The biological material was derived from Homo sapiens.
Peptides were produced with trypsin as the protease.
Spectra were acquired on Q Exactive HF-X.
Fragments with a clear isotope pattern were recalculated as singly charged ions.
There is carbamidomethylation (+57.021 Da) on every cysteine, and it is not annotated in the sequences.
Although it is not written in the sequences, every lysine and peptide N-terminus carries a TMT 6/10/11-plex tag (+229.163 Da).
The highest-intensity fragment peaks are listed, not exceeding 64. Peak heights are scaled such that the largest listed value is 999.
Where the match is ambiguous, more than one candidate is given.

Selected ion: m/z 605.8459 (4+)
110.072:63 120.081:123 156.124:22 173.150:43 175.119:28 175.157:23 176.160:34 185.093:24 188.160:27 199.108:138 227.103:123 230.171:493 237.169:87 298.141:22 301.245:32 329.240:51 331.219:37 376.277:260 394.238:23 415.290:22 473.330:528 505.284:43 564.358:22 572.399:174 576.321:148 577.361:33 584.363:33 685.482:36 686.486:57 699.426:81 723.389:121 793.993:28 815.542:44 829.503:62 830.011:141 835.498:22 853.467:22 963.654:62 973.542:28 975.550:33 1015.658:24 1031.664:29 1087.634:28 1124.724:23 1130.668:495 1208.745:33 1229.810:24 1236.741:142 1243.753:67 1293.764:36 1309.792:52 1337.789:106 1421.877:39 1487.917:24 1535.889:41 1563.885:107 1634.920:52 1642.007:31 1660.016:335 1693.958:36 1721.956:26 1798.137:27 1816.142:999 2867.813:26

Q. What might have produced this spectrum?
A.
1. TSSAFVGKTPEASPEPK 0.99

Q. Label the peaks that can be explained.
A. 376.277 = y1 +K, 473.330 = y2 +P, 237.169 = y2²⁺, 699.426 = y4 +PE, 331.219 = b1 +T, 505.284 = b3 +SS, 576.321 = b4 +A, 723.389 = b5 +F, 1236.741 = b8 +VGK, 1337.789 = b9 +T, 1563.885 = b11 +PE, 1634.920 = b12 +A, 1721.956 = b13 +S, 584.363 = y3-H2O, 1208.745 = a8, 1309.792 = a9, 1535.889 = a11, 1693.958 = a13, 298.141 = PEA internal, 120.081 = imm. F, 230.171 = tag ion